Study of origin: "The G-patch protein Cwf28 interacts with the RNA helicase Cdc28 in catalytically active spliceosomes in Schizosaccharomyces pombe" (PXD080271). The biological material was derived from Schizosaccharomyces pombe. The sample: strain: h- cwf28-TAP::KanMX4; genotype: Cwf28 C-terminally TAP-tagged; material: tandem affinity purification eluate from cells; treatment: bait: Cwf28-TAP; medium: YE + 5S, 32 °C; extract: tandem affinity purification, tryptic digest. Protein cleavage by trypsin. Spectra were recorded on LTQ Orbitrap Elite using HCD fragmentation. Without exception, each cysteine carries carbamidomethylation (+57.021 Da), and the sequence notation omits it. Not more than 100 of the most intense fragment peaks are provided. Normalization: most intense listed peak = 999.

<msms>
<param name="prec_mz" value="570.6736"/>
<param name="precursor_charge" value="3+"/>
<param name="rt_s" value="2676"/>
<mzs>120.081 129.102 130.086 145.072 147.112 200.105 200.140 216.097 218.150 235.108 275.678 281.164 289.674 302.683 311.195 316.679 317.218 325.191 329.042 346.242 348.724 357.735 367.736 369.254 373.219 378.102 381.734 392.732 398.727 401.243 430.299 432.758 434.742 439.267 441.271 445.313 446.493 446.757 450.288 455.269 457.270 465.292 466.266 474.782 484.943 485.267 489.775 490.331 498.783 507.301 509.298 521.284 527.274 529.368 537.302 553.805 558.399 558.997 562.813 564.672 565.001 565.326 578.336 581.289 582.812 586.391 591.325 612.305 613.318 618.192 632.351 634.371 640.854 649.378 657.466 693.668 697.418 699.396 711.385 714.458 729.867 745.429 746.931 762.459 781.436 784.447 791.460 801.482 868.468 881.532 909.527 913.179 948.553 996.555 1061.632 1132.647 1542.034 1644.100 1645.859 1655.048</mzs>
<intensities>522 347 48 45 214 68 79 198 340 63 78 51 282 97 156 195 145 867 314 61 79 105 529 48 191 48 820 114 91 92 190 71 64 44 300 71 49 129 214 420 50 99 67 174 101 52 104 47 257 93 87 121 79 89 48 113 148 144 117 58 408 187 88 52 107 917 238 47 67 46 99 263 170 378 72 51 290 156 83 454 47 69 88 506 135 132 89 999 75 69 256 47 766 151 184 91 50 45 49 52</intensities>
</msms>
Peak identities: y8 = 801.48 | y6 = 586.39 | b6++ = 325.19 | b7++ = 381.73 | y9 = 948.55 | imm(F) = 120.08 | b7 = 762.46 | y7 = 714.46 | b8++ = 455.27 | precursor-NH3+++ = 565.00 | b6 = 649.38 | y1-H2O = 129.10 | y2 = 218.15 | y7-NH3 = 697.42 | b5++ = 289.67 | b9++ = 498.78 | b8 = 909.53 | b11++ = 591.33 | y1 = 147.11 | b4 = 450.29 | SQ internal = 216.10 | b6-NH3++ = 316.68 | b7-NH3++ = 373.22 | y4 = 430.30 | y10 = 1061.63 | y9++ = 474.78 | b12++ = 640.85 | y13++ = 699.40 | b9 = 996.56 | y3 = 317.22 | y8-NH3 = 784.45 | b8-NH3++ = 446.76 | b10++ = 562.81 | y8-NH3++ = 392.73 | b10-H2O++ = 553.81 | b11-NH3++ = 582.81 | b9-H2O++ = 489.78 | b6-NH3 = 632.35 | y8++ = 401.24 | y5 = 529.37 | y15++ = 791.46 | b14++ = 746.93 | b5 = 578.34 | b2 = 200.14 | a8 = 881.53 | b7-NH3 = 745.43 | y9-NH3++ = 466.27 | FS internal = 235.11 | precursor-H2O+++ = 564.67 | b5-NH3++ = 281.16 | y1-NH3 = 130.09
Shortlist:
  KAIHQALFSQGVLVAK 0.99
Mods: none
Calculated mass: 1708.9988 Da
Precursor mass error: +0.1 ppm
Intensity explained: 73%
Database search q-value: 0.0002
Protein match: Small ribosomal subunit protein eS10A (rps1001, O14112)
Residues: 9-24
Order taken from the database: none